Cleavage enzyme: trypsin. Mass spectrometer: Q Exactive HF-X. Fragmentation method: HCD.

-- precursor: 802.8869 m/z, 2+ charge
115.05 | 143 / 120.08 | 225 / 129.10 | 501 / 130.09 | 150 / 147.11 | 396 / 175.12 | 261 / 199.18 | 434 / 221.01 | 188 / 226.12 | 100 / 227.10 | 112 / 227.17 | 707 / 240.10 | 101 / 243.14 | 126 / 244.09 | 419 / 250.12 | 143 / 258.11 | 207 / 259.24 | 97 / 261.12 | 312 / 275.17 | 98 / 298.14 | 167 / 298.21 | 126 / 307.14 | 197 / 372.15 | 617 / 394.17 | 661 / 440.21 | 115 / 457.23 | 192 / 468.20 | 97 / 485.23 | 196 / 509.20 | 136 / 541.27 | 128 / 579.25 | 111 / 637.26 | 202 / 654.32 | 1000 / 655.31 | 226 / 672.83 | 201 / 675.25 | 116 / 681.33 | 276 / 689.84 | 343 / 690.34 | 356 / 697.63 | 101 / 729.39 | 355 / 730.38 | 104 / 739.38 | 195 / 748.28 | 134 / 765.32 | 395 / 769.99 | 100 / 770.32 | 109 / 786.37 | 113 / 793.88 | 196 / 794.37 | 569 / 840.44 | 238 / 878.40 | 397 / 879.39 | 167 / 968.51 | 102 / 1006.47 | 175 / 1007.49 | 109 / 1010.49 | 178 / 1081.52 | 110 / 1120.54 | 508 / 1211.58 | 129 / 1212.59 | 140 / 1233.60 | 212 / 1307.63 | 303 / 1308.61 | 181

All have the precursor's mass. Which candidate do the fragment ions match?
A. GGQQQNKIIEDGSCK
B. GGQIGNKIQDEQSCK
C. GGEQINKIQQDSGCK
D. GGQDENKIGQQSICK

Which one? C, GGEQINKIQQDSGCK. The b and y ion matches total 6 for A, 3 for B, 17 for C and 3 for D.

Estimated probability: 0.99
Matched peaks: 147.11 -> y1; 250.12 -> y2; 307.14 -> y3; 394.17 -> y4; 509.20 -> y5; 637.26 -> y6; 765.32 -> y7; 878.40 -> y8; 1006.47 -> y9; 1120.54 -> y10; 1233.60 -> y11; 681.33 -> y12^2; 115.05 -> b2; 244.09 -> b3; 372.15 -> b4; 485.23 -> b5; 840.44 -> b8; 968.51 -> b9; 1211.58 -> b11; 129.10 -> y1-H2O; 130.09 -> y1-NH3; 748.28 -> y7-NH3; 672.83 -> y12-NH3^2; 468.20 -> b5-NH3; 793.88 -> parent-H2O^2; 794.37 -> parent-NH3^2; 240.10 -> int. EQ-H2O; 243.14 -> int. NK; 258.11 -> int. EQ; 1212.59 -> b11 isotope